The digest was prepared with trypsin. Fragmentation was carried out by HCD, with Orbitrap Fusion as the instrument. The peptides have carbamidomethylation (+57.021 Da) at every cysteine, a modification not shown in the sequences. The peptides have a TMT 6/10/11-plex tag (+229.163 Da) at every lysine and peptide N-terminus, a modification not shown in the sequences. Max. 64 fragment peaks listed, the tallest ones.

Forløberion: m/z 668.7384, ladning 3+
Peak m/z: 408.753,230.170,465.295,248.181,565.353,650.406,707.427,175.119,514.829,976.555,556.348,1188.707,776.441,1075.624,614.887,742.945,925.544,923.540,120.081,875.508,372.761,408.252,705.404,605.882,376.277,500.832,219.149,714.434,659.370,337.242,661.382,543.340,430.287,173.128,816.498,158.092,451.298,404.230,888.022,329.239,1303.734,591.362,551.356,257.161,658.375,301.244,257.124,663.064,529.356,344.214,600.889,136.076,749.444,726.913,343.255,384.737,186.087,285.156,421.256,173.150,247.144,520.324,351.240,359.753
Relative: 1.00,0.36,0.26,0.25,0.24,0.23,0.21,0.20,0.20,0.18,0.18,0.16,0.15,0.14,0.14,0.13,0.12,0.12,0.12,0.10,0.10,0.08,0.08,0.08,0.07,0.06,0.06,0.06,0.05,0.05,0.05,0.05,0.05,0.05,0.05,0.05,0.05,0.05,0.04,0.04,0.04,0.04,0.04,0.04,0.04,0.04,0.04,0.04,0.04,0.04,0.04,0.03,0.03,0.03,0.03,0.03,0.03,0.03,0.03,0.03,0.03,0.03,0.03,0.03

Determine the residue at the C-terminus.
R, that is, arginine.

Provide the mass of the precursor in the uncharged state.
2003.193 Da, i.e. (m/z − 1.00728) × 3.

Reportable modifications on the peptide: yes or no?
No reportable modification.

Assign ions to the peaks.
  175.119 y1
  421.256 y3
  520.324 y4
  591.362 y5
  705.404 y6
  776.441 y7
  875.508 y8
  976.555 y9
  1075.624 y10
  1188.707 y11
  1303.734 y12
  344.214 b1
  351.240 b2++
  816.498 b3
  408.753 b3++
  465.295 b4++
  514.829 b5++
  565.353 b6++
  614.887 b7++
  650.406 b8++
  707.427 b9++
  742.945 b10++
  158.092 y1-NH3
  257.161 y2-NH3
  404.230 y3-NH3
  556.348 b6-H2O++
  605.882 b7-H2O++
  663.064 precursor-NH3+++
  186.087 int AN
  219.149 int VF-CO
  247.144 int VF
  257.124 int ANA
  285.156 int VAN
  120.081 Imm-F
  230.170 intact tag

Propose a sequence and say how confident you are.
NKDIVTVANAVFVR
Confidence: secure

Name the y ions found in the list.
y1, y3, y4, y5, y6, y7, y8, y9, y10, y11 and y12.